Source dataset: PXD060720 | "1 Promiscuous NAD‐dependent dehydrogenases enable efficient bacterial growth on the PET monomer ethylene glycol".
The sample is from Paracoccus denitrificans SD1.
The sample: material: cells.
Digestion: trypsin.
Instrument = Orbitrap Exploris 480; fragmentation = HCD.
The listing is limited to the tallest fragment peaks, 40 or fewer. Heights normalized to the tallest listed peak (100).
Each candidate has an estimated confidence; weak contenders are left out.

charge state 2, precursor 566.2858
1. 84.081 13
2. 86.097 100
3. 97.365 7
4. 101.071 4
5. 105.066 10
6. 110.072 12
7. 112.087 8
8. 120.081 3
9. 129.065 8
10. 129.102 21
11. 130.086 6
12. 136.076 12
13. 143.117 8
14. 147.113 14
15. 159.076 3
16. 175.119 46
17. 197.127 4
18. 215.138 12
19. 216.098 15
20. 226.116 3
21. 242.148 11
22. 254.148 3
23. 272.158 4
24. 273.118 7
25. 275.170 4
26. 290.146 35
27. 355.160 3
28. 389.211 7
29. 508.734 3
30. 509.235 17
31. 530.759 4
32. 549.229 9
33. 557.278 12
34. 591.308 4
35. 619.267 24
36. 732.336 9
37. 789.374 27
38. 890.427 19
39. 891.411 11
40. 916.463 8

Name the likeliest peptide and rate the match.
AGLTGLN[Deamidated]DNQK - fairly confident

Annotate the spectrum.
84.081: immonium K-NH3
86.097: immonium L/I
101.071: a2
129.065: b2
129.102: y1-H2O
130.086: y1-NH3
147.113: y1
159.076: internal TG
197.127: internal LT-H2O
215.138: internal LT
242.148: b3
254.148: internal GLT-H2O
272.158: internal GLT
275.170: y2
389.211: y3
530.759: y10²⁺
557.278: parent-H2O²⁺
619.267: y5
789.374: y7
890.427: y8

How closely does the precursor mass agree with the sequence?
The calculated value is m/z 566.2857, and the resulting error is +0.2 ppm.

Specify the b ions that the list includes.
b2 and b3.